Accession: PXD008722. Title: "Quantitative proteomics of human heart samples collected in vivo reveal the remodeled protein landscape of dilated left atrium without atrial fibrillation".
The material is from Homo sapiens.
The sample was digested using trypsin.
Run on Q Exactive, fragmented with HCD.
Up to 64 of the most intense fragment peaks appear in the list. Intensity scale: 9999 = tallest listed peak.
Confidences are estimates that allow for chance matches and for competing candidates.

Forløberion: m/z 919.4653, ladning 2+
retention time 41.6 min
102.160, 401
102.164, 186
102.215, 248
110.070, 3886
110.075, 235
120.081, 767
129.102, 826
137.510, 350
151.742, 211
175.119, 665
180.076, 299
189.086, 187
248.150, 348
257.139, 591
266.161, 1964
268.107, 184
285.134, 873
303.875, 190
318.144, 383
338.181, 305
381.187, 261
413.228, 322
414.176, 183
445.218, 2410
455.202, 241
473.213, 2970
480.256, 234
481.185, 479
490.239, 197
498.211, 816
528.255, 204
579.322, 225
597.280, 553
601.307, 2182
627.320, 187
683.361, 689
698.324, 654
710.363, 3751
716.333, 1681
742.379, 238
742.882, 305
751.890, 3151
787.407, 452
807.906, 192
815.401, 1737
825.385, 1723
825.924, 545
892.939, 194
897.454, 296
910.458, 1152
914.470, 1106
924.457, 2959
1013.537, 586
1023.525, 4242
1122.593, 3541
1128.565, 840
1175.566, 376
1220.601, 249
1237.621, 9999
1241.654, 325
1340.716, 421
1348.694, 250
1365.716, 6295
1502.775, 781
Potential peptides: {"STFHKDVVVDLVC[Carbamidomethyl]YR": "99%"}
Modifications: carbamidomethylation on C13 | Monoisotopic mass: 1836.9193 Da | Error: -1.7 ppm | Intensity explained: 92% | Source protein: 2-oxoglutarate dehydrogenase complex component E1 (OGDH, Q02218) | Protein positions: 495-509 | Organism: Homo sapiens | Neutral mass: 1836.916 Da | Order not fixed by the main ion series: S1-T2
Fragment ions:
* 175.119 = y1 +R
* 338.181 = y2 +Y
* 498.211 = y3 +C[Carbamidomethyl]
* 597.280 = y4 +V
* 710.363 = y5 +L
* 825.385 = y6 +D
* 924.457 = y7 +V
* 1023.525 = y8 +V
* 1122.593 = y9 +V
* 1237.621 = y10 +D
* 1365.716 = y11 +K
* 683.361 = y11²⁺
* 1502.775 = y12 +H
* 751.890 = y12²⁺
* 189.086 = b2 +ST
* 473.213 = b4 +FH
* 601.307 = b5 +K
* 716.333 = b6 +D
* 815.401 = b7 +V
* 914.470 = b8 +V
* 1013.537 = b9 +V
* 1128.565 = b10 +D
* 1241.654 = b11 +L
* 1340.716 = b12 +V
* 481.185 = y3-NH3
* 1220.601 = y10-NH3
* 1348.694 = y11-NH3
* 742.882 = y12-H2O²⁺
* 318.144 = b3-H2O
* 455.202 = b4-H2O
* 698.324 = b6-H2O
* 445.218 = a4
* 787.407 = a7
* 910.458 = precursor-H2O²⁺
* 257.139 = internal FH-CO
* 266.161 = internal HK
* 285.134 = internal FH
* 381.187 = internal HKD
* 413.228 = internal FHK
* 480.256 = internal HKDV
* 528.255 = internal FHKD
* 110.070 = H immonium
* 120.081 = F immonium